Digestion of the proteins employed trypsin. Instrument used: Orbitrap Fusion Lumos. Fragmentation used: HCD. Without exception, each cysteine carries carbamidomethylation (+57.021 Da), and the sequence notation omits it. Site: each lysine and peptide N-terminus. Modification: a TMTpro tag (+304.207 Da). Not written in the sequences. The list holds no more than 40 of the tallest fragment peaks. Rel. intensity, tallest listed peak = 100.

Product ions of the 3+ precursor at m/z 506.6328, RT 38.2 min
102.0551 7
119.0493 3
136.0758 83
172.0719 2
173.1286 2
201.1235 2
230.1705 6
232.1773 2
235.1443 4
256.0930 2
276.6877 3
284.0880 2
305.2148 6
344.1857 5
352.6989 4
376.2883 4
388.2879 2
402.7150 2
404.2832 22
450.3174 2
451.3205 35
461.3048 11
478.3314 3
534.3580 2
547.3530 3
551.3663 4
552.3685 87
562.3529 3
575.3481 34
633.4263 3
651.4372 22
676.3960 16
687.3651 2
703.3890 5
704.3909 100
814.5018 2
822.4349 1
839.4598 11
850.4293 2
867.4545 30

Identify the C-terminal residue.
Lysine, symbol K.

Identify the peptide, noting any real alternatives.
  VGNEYVTK, very strong, 99%

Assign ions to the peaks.
102.0551 is imm(E), 136.0758 is imm(Y), 172.0719 is internal GN, 173.1286 is internal VT-CO, 201.1235 is internal VT, 276.6877 is y2++, 305.2148 is intact tag, 376.2883 is a1, 404.2832 is b1, 451.3205 is y1, 461.3048 is b2, 534.3580 is y2-H2O, 547.3530 is a3, 552.3685 is y2, 575.3481 is b3, 633.4263 is y3-H2O, 651.4372 is y3, 676.3960 is a4, 687.3651 is b4-NH3, 704.3909 is b4, 814.5018 is y4, 839.4598 is a5, 850.4293 is b5-NH3, 867.4545 is b5